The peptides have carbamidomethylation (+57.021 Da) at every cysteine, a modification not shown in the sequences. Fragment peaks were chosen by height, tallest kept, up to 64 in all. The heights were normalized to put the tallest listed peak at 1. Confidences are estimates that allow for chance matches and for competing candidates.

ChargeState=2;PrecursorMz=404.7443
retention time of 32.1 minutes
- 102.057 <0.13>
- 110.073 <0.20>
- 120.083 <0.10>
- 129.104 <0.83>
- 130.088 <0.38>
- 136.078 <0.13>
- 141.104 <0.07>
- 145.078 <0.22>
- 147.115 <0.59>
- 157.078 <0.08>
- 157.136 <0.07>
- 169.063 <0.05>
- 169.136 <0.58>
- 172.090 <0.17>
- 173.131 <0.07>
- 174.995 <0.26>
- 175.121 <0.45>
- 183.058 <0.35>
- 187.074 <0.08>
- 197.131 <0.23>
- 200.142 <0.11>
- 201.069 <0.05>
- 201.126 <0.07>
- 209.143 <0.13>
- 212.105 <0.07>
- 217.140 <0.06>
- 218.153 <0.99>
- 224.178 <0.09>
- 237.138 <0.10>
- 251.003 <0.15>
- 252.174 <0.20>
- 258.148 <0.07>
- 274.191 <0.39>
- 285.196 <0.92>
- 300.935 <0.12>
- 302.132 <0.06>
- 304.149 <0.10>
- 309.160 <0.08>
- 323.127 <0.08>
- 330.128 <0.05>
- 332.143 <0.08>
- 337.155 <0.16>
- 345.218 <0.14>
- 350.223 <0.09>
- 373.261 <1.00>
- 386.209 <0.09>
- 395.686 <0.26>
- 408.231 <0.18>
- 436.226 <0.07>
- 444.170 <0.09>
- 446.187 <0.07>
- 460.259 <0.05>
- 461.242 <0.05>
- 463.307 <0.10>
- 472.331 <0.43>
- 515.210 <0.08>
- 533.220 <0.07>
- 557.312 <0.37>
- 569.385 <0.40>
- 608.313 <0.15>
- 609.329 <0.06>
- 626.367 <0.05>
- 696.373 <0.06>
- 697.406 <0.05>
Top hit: (pyro)-EGAPVVVR
Match confidence: 0.70
Lower-ranked matches: another sequence or form (prob. 0.30)
Peak assignments: 373.26 y3, 285.20 y5 2+, 175.12 y1, 472.33 y4, 569.39 y5, 274.19 y2, 408.23 a5, 337.16 b4, 102.06 immonium E, 309.16 a4, 436.23 b5, 212.11 a3, 169.06 b2

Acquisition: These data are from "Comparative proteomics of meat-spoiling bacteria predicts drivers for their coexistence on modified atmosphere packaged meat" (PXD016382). Sample conditions: material: bacterial cells; medium: meat simulation medium; time: exponential growth phase. The proteins underwent trypsin digestion. MS instrument: Q Exactive HF-X | fragmentation: HCD.